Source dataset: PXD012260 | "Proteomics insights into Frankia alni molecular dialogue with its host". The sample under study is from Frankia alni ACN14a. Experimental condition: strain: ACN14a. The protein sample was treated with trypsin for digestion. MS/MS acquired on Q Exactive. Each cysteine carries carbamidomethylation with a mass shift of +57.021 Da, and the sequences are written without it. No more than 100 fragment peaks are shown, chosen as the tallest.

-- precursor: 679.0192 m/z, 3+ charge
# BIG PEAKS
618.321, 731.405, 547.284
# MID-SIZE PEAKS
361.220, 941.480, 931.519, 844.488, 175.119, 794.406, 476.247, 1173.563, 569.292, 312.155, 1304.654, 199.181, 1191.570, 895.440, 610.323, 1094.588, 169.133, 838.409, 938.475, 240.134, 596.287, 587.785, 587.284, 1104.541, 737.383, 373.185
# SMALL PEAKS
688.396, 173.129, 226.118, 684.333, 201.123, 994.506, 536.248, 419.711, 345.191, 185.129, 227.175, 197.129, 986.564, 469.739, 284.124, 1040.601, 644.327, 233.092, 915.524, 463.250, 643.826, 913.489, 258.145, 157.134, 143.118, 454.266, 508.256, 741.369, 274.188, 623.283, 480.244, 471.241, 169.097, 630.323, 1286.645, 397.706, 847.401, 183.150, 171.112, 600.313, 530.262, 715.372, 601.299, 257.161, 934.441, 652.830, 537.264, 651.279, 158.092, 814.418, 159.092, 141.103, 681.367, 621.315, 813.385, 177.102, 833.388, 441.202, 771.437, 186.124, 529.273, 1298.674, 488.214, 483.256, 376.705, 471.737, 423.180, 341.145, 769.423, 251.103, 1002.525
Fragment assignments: 618.321 (y6) | 731.405 (y7) | 547.284 (y5) | 361.220 (y3) | 941.480 (b9) | 931.519 (y9) | 844.488 (y8) | 175.119 (y1) | 794.406 (b8) | 476.247 (y4) | 1173.563 (b11-H2O) | 569.292 (b5) | 312.155 (int PVD) | 1304.654 (b12) | 1191.570 (b11) | 1094.588 (y10) | 169.133 (int PV-CO) | 240.134 (b2-H2O) | 596.287 (b11++) | 587.785 (b11-H2O++ 13C) | 587.284 (b11-H2O++) | 1104.541 (b10) | 737.383 (b7) | 373.185 (int PAGF) | 173.129 (int SL-CO) | 226.118 (int PAG) | 201.123 (int SL) | 536.248 (int PAGFY) | 185.129 (int IA) | 197.129 (int PV) | 284.124 (int DPA) | 644.327 (b12-H2O++ 13C) | 233.092 (int YS-H2O) | 643.826 (b12-H2O++) | 258.145 (b2) | 157.134 (int IA-CO) | 454.266 (b4) | 274.188 (y2) | 623.283 (int PAGFYS) | 480.244 (int PVDPA) | 471.241 (b9++) | 169.097 (b3-H2O++) | 1286.645 (b12-H2O) | 397.706 (b8++) | 600.313 (y6-H2O) | 530.262 (y5-NH3) | 601.299 (y6-NH3) | 257.161 (y2-NH3) | 652.830 (b12++) | 537.264 (int PVDPAG) | 158.092 (y1-NH3) | 529.273 (y5-H2O) | 1298.674 (y12) | 341.145 (int DPAG) | 251.103 (int YS)
Candidate peptides:
  KEPVDPAGFYSLIAADSVR 0.99
PTMs: none; Elemental formula: C92H143N23O29; Mass error: -3.2 ppm; Explained intensity: 79%; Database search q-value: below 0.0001; Source protein: Methyltransferase (Methylase) putative signal peptide (FRAAL5975, Q0RD73); Position in protein: 23-41; Species: Frankia alni; Observed mass: 2034.036 Da
Probably co-isolated: LIDDSKVVAVVGPMFSGATK, charge 3, m/z 678.70; its peaks: 227.175 (b2) | 463.250 (y5) | 610.323 (y6) | 838.409 (y8) | 895.440 (y9) | 994.506 (y10) | 1040.601 (b10)